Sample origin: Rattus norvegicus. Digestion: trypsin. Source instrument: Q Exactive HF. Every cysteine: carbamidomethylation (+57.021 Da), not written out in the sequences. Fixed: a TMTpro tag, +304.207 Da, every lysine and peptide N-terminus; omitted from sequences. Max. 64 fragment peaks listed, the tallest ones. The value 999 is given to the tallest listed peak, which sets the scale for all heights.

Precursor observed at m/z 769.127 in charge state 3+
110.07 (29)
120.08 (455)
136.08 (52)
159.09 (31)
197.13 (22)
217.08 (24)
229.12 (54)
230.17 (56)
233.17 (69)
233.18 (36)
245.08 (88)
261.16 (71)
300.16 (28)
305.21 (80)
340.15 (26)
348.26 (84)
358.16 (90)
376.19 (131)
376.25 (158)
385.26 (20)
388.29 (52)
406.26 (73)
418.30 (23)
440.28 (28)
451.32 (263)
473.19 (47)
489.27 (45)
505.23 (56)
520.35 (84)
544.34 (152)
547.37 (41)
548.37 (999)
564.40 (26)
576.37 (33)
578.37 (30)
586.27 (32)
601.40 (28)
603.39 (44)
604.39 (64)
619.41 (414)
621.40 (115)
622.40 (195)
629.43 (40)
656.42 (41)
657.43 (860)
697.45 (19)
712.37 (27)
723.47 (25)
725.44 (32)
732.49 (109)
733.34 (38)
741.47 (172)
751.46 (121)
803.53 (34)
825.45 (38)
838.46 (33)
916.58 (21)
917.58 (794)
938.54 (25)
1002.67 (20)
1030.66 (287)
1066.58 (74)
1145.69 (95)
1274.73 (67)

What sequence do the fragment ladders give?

The neutral mass of the precursor (m/z 769.127, 3+) is 2304.359 Da.

From the C-terminus, the y series, with water plus one proton (19.018) as its origin:
y1 451.32: +432.30 = K(+304.21)
y2 548.37: +97.05 = P
y3 619.41: +71.04 = A
y4 732.49: +113.08 = L/I
y5 803.53: +71.04 = A
Gap between the last y ion and the whole peptide (MH+): 1501.84 = an open gap

The b ladder begins at 1.007 (a proton) and is read from the N-terminus:
b1 376.25: +375.24 = A with the terminal +304.21
b3 544.34: +168.09 = a gap that may be A + P (this step gives no order)
b4 657.43: +113.09 = L/I
b6 917.58: +260.15 = a gap that may be F + L/I (this step gives no order)
b7 1030.66: +113.08 = L/I
b8 1145.69: +115.03 = D
b9 1274.73: +129.04 = E

Given the precursor mass, the b ion at 1274.73 and the y ion at 803.53 break bonds that are 228.11 apart: a gap that may be D + L/I, or E + V (this step gives no order)

Combined: A(168.09 Da)L(260.15 Da)LDE(228.11 Da)ALAPK. These steps give only the mass of each gap. L stands for leucine or isoleucine, which have the same mass.

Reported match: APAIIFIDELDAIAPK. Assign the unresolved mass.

Gap 168.09 -> PA (168.090)
Gap 260.15 -> IF (260.152)
Gap 228.11 -> LD (228.111)
The peptide's calculated mass is 2304.359 Da.

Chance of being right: 99%
Ion assignments: 120.08 imm F, 217.08 int DE-CO, 229.12 int ID, 233.17 int IF-CO, 245.08 int DE, 261.16 int IF, 300.16 int LDA, 305.21 tag ion, 340.15 int IDE-H2O, 348.26 a1, 358.16 int IDE, 376.19 int FID, 376.25 b1, 451.32 y1, 473.19 int DELD, 489.27 int IFID, 505.23 int FIDE, 544.34 b3, 548.37 y2, 601.40 y3-H2O, 619.41 y3, 629.43 a4, 657.43 b4, 732.49 y4, 803.53 y5, 917.58 b6, 1002.67 a7, 1030.66 b7, 1145.69 b8, 1274.73 b9